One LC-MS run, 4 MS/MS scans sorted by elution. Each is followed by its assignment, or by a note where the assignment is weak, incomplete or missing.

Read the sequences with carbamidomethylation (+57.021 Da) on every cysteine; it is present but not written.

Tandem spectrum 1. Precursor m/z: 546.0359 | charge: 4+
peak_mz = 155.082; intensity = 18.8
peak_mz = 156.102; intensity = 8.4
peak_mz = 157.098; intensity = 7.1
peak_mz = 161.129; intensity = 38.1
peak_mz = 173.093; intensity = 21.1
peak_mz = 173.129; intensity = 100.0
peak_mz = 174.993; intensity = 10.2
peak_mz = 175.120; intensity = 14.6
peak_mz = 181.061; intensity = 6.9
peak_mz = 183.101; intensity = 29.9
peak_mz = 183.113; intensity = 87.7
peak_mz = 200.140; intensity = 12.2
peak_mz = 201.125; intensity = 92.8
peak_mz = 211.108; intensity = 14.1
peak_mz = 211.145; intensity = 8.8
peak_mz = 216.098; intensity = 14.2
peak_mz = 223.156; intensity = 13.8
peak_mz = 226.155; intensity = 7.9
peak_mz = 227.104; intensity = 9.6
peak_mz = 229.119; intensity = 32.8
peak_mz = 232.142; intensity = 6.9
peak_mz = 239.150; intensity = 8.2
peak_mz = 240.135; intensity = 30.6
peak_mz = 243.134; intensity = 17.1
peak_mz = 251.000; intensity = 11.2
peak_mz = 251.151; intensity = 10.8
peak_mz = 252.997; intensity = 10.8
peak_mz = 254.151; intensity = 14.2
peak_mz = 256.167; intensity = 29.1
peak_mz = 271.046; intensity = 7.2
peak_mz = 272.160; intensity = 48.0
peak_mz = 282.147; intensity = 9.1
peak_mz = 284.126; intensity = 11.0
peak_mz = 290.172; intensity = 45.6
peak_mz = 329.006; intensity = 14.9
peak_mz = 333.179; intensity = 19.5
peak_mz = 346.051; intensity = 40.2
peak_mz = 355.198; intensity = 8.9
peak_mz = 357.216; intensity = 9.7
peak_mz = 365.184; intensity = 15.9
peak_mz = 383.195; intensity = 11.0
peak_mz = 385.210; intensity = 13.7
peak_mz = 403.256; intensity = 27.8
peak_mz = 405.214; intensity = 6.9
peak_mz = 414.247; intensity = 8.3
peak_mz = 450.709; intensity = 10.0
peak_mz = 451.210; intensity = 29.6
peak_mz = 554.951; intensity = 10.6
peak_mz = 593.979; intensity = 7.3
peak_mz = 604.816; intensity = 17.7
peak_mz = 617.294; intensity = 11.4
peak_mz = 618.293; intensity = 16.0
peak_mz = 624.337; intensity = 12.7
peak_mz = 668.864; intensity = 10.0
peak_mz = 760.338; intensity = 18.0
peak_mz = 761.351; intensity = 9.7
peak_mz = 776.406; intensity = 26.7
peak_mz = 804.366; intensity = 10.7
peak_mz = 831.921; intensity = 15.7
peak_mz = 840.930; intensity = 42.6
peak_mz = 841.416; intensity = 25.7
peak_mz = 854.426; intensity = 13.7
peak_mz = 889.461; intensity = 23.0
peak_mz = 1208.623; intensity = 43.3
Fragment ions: 333.179 is y3+, 624.337 is y5+, 854.426 is y7+, 1208.623 is y10+, 604.816 is y10++, 668.864 is y11++, 776.406 is y13++, 840.930 is y14++, 593.979 is y15+++, 229.119 is b2+, 831.921 is y14-H2O++, 211.108 is b2-H2O+, 282.147 is b3-H2O+, 383.195 is b4-H2O+, 201.125 is a2+, 272.160 is a3+, 355.198 is KPE internal
Matches:
1. EVATVESQKPEKTEYKGEK picked at isotope +1	99%
Cleavages seen: 9 of 18
Residues whose order the peaks leave open: E1-V2, A3-T4, S7-Q8, P10-K12, T13-E14, Y15-K16, G17-K19

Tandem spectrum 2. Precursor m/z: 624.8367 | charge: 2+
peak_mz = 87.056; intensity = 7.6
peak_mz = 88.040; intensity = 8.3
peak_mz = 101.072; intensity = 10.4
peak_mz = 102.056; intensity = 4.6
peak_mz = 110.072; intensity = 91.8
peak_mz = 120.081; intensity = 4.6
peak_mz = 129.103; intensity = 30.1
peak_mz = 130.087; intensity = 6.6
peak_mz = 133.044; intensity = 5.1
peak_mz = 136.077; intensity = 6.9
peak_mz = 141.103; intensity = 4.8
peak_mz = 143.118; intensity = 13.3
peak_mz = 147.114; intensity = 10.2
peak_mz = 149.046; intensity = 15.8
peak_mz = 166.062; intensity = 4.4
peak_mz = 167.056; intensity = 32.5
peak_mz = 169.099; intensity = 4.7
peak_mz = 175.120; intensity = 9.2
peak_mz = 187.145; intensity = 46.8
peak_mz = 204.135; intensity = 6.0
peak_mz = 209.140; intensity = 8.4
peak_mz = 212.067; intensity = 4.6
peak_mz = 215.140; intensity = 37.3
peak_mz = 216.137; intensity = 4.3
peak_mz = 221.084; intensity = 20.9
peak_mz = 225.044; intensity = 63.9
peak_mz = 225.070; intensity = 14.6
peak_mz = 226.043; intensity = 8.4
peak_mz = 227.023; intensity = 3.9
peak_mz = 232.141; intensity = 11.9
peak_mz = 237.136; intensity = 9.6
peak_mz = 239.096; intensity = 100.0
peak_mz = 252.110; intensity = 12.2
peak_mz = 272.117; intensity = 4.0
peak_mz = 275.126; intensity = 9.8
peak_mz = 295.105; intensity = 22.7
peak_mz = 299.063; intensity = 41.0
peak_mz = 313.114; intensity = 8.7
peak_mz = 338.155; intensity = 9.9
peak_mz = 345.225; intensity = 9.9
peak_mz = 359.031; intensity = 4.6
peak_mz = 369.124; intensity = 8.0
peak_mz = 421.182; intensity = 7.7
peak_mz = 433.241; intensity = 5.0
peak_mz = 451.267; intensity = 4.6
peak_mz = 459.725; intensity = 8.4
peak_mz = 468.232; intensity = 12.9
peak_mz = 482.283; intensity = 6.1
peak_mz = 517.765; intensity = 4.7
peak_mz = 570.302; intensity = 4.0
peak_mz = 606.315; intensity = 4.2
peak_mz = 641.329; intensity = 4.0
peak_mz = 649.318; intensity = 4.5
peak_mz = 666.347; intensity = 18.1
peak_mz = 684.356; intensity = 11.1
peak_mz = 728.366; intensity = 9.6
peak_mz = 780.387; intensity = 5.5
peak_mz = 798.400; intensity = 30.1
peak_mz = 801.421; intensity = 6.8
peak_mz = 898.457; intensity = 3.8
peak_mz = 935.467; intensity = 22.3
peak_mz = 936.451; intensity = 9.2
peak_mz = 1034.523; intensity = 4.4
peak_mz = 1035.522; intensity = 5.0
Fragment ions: 175.120 is y1+, 232.141 is y2+, 345.225 is y3+, 482.283 is y4+, 684.356 is y5+, 798.400 is y6+, 935.467 is y7+, 468.232 is y7++, 1034.523 is y8+, 517.765 is y8++, 215.140 is b2+, 451.267 is b4+, 459.725 is y7-NH3++, 187.145 is a2+, 87.056 is immonium N, 110.072 is immonium H, 1035.522 is y8+ iso1
Matches:
1. TLVHNW[Oxidation]HLGR	75%
2. another sequence or form	25%

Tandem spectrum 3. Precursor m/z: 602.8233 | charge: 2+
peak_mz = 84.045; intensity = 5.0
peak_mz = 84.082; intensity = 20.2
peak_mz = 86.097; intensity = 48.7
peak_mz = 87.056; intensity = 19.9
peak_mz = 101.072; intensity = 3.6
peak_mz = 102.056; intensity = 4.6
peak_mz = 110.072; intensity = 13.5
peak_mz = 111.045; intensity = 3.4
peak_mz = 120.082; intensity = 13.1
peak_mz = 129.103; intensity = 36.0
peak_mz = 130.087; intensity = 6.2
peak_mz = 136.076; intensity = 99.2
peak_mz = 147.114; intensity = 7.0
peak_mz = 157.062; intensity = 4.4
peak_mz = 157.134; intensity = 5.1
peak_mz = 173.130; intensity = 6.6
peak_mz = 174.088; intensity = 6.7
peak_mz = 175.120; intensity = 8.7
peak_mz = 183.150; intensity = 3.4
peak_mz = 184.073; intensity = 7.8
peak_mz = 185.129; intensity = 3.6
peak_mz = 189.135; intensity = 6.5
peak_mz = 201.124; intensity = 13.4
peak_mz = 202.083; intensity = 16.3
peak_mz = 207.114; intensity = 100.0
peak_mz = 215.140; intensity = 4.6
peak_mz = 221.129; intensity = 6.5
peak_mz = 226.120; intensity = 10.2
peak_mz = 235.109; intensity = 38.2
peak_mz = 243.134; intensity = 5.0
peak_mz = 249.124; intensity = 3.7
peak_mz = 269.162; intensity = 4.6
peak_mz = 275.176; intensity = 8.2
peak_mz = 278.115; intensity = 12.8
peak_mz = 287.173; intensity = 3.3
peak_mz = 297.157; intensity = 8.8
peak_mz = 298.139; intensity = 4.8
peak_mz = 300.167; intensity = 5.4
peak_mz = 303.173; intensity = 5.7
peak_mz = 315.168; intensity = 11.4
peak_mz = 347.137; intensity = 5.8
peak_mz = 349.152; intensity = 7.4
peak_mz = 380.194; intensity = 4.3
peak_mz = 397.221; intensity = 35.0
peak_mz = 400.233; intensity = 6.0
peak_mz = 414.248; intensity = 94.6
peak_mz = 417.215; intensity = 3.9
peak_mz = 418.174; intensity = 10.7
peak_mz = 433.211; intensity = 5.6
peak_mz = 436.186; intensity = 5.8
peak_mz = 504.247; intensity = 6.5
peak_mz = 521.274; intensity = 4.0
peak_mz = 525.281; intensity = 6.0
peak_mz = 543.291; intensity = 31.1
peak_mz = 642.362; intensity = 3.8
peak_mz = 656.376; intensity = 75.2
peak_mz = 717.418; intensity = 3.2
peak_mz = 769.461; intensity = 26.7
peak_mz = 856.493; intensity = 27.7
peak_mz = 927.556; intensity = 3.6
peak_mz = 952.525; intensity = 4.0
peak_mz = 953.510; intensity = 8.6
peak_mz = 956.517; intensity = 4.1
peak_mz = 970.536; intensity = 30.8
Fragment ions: 189.135 is y1+, 414.248 is y3+, 543.291 is y4+, 656.376 is y5+, 769.461 is y6+, 856.493 is y7+, 970.536 is y8+, 235.109 is b2+, 349.152 is b3+, 436.186 is b4+, 300.167 is y2-NH3+, 397.221 is y3-NH3+, 525.281 is y4-H2O+, 952.525 is y8-H2O+, 953.510 is y8-NH3+, 418.174 is b4-H2O+, 207.114 is a2+, 173.130 is SL-CO internal, 174.088 is NS-CO internal, 184.073 is NS-H2O internal, 201.124 is SL internal, 202.083 is NS internal, 215.140 is LE-CO internal, 226.120 is PQ internal, 243.134 is LE internal, 278.115 is YN internal, 297.157 is NSL-H2O internal, 315.168 is NSL internal, 84.045 is immonium E-H2O, 86.097 is immonium L/I, 87.056 is immonium N, 101.072 is immonium Q, 102.056 is immonium E, 136.076 is immonium Y
Matches:
1. AYNSLLEPQR[Methyl]	85%
2. another sequence or form	15%
Cleavages seen: 7 of 9
Residues whose order the peaks leave open: A1-Y2, P8-Q9

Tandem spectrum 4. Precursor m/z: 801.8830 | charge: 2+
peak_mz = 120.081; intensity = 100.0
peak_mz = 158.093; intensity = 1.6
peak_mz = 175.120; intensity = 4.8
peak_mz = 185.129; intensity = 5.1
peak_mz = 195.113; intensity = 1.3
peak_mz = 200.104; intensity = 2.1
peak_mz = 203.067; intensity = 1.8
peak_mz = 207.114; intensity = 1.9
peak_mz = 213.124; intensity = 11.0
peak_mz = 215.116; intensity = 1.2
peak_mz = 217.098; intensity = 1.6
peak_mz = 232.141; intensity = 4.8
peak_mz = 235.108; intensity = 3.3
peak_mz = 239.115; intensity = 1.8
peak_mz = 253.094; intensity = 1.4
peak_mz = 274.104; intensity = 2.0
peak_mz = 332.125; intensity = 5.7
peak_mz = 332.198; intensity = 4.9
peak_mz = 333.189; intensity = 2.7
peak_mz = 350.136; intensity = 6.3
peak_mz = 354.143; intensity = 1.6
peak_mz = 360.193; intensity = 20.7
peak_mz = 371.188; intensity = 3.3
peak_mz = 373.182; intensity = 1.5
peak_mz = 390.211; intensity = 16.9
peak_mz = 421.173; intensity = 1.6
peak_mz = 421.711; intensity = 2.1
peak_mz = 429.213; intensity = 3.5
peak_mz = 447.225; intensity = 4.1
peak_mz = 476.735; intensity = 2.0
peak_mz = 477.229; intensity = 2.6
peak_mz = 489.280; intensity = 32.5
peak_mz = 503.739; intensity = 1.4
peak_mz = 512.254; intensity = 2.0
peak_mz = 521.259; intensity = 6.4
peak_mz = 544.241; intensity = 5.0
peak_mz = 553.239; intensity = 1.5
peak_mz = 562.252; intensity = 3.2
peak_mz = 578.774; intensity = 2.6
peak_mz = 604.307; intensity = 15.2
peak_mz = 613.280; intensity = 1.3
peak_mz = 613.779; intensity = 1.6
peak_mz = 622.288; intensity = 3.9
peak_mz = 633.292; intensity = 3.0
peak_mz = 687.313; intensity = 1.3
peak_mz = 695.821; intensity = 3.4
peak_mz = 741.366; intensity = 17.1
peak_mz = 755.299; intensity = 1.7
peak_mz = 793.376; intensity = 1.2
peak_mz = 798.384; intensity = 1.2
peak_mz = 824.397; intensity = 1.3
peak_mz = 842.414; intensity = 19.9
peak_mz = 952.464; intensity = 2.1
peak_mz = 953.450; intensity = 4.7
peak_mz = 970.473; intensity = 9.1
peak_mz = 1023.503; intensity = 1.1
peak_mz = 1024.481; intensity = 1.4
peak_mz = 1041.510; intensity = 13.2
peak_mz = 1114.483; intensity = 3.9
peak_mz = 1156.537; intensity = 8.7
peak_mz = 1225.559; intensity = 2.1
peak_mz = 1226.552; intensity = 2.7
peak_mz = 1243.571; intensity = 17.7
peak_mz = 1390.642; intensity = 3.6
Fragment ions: 175.120 is y1+, 232.141 is y2+, 333.189 is y3+, 390.211 is y4+, 489.280 is y5+, 604.307 is y6+, 741.366 is y7+, 371.188 is y7++, 842.414 is y8+, 421.711 is y8++, 970.473 is y9+, 1041.510 is y10+, 521.259 is y10++, 1156.537 is y11+, 578.774 is y11++, 1243.571 is y12+, 622.288 is y12++, 1390.642 is y13+, 695.821 is y13++, 213.124 is b2+, 360.193 is b3+, 447.225 is b4+, 562.252 is b5+, 633.292 is b6+, 1114.483 is b10+, 158.093 is y1-NH3+, 215.116 is y2-NH3+, 373.182 is y4-NH3+, 824.397 is y8-H2O+, 952.464 is y9-H2O+, 953.450 is y9-NH3+, 476.735 is y9-H2O++, 477.229 is y9-NH3++, 1023.503 is y10-H2O+, 1024.481 is y10-NH3+, 512.254 is y10-H2O++, 1225.559 is y12-H2O+, 1226.552 is y12-NH3+, 613.280 is y12-H2O++, 613.779 is y12-NH3++, 687.313 is y13-NH3++, 195.113 is b2-H2O+, 429.213 is b4-H2O+, 544.241 is b5-H2O+, 185.129 is a2+, 332.198 is a3+, 793.376 is p-NH3++, 200.104 is AQ internal, 203.067 is SD internal, 207.114 is FS-CO internal, 217.098 is FS-H2O internal, 235.108 is FS internal, 239.115 is TH internal, 253.094 is HD internal, 274.104 is SDA internal, 332.125 is FSD-H2O internal, 350.136 is FSD internal, 354.143 is THD internal, 421.173 is FSDA internal, 120.081 is immonium F
Matches:
1. [Formyl]-ALFSDAQTHDVGTGR	90%
Cleavages seen: 13 of 14
Residues whose order the peaks leave open: A1-L2

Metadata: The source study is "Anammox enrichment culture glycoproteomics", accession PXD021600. Organisms in this study: Candidatus Kuenenia stuttgartensis and Candidatus Brocadia sapporoensis. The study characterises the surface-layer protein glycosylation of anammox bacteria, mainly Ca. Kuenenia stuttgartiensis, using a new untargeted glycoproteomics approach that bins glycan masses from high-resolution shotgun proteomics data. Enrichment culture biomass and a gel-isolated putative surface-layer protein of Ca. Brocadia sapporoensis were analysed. Sample details: material: enrichment culture biomass. Digestion: trypsin. Mass spectrometer Q Exactive, fragmentation HCD.